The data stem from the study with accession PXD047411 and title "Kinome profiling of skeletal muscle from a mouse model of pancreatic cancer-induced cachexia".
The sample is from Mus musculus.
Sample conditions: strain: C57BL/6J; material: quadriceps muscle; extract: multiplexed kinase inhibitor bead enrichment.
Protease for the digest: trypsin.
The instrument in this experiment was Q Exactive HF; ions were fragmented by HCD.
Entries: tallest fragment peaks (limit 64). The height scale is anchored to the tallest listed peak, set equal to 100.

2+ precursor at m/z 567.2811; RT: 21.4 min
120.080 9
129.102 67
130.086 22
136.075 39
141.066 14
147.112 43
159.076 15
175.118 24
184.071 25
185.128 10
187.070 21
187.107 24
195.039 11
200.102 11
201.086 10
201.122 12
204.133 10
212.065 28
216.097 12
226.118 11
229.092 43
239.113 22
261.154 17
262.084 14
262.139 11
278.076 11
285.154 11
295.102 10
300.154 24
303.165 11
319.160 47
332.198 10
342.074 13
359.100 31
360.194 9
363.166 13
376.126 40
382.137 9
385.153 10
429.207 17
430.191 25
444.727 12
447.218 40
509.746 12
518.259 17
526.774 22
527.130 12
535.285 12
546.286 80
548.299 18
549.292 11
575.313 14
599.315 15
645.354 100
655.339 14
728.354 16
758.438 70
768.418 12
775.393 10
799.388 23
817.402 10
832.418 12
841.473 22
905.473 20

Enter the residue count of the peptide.
10 residues in total.

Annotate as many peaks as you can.
129.102: y1-18
130.086: y1-17
147.112: y1
212.065: b2-17
229.092: b2
262.084: internal-NM(ox)
262.139: y2
285.154: internal-VQG
319.160: y3
359.100: b3-17
360.194: internal-M(ox)IV
376.126: b3
429.207: y4-18
430.191: y4-17
444.727: y8-17^2+
447.218: y4
535.285: precursor-64^2+
546.286: y5
645.354: y6
758.438: y7
841.473: y8-64
905.473: y8

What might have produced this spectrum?
NNM(ox)IVVQGDK
Probability correct: 99%

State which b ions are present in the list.
b2 and b3.

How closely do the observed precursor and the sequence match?
Compared with the calculated m/z (567.2846), the error amounts to -6.2 ppm.

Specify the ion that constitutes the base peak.
At m/z 645.354: y6, corresponding to the last 6 residues (VVQGDK), charge 1+.

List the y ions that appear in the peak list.
y1, y2, y3, y4, y5, y6, y7 and y8.